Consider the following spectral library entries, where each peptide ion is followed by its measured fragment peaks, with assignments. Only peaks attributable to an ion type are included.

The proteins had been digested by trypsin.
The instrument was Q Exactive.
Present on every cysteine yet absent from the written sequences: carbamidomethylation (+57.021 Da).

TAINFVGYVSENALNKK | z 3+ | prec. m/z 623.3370
102.056 / 5 <imm(E)>; 120.081 / 64 <imm(F)>; 129.102 / 39 <y1-H2O>; 130.086 / 10 <y1-NH3>; 136.076 / 75 <imm(Y)>;
145.097 / 100 <a2>; 147.113 / 11 <y1>; 157.133 / 12 <int AI-CO>; 173.092 / 58 <b2>; 185.129 / 5 <int AI>;
187.108 / 3 <int VS>; 193.097 / 13 <int GY-CO>; 200.140 / 3 <int IN-CO>; 221.092 / 10 <int GY>; 228.135 / 43 <int IN>;
234.124 / 55 <int NF-CO>; 243.146 / 4 <int NK>; 262.119 / 31 <int NF>; 275.208 / 4 <y2>; 299.171 / 6 <int AIN>;
304.164 / 4 <int FVG>; 320.162 / 7 <int VGY>; 361.188 / 12 <int NFV>; 375.202 / 12 <int INF>; 389.252 / 17 <y3>;
402.163 / 7 <int SENA>; 452.246 / 4 <y8++>; 502.337 / 13 <y4>; 573.370 / 6 <y5>; 611.821 / 5 <y11++>;
670.385 / 3 <y6-NH3>; 687.413 / 15 <y6>; 816.452 / 5 <y7>; 886.456 / 4 <y8-NH3>; 903.490 / 65 <y8>;
1002.549 / 20 <y9>; 1165.629 / 10 <y10>; 1222.650 / 58 <y11>; 1321.715 / 7 <y12>
Chance of being right: 99%

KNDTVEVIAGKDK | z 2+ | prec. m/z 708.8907
101.108 / 8 <a1>; 129.103 / 100 <y1-H2O>; 130.087 / 5 <y1-NH3>; 147.113 / 9 <y1>; 226.119 / 9 <b2-NH3>;
262.141 / 17 <y2>; 358.173 / 11 <b3>; 447.254 / 12 <y4>; 518.296 / 25 <y5>; 631.379 / 18 <y6>;
859.490 / 7 <y8>
Chance of being right: 99%

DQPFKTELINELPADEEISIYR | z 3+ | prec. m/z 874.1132
101.070 / 3 <imm(Q)>; 102.056 / 4 <imm(E)>; 136.076 / 5 <imm(Y)>; 141.102 / 4 <int PA-CO>; 169.097 / 3 <int PA>;
175.120 / 11 <y1>; 200.140 / 2 <int IN-CO>; 216.098 / 4 <a2>; 217.134 / 3 <int PF-CO>; 226.082 / 5 <b2-H2O>;
227.067 / 5 <b2-NH3>; 228.135 / 4 <int IN>; 244.093 / 20 <b2>; 245.129 / 2 <int PF>; 284.125 / 6 <int PAD>;
338.183 / 2 <y2>; 357.178 / 3 <int INE>; 373.225 / 4 <int PFK>; 413.165 / 4 <int PADE>; 538.300 / 6 <y4>;
542.209 / 5 <int PADEE>; 651.389 / 7 <y5>; 716.400 / 7 <int PFKTEL>; 780.422 / 5 <y6>; 846.399 / 4 <b7>;
909.470 / 12 <y7>; 959.474 / 5 <b8>; 1024.501 / 7 <y8>; 1072.570 / 17 <b9>; 1095.528 / 12 <y9>;
1174.571 / 3 <y10-H2O>; 1192.587 / 100 <y10>
Chance of being right: 99%

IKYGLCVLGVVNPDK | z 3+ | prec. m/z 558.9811
129.103 / 100 <y1-H2O>; 130.087 / 16 <y1-NH3>; 133.043 / 23 <imm(C(cam))>; 136.076 / 35 <imm(Y)>; 147.113 / 35 <y1>;
256.166 / 8 <int GVV>; 262.140 / 11 <y2>; 331.145 / 6 <int GLC>; 334.175 / 3 <int YGL>; 341.182 / 7 <y3-H2O>;
359.195 / 98 <y3>; 456.207 / 8 <y4-NH3>; 473.237 / 19 <y4>; 572.303 / 18 <y5>; 671.378 / 7 <y6>;
728.395 / 64 <y7>; 735.380 / 10 <b6>
Chance of being right: 99%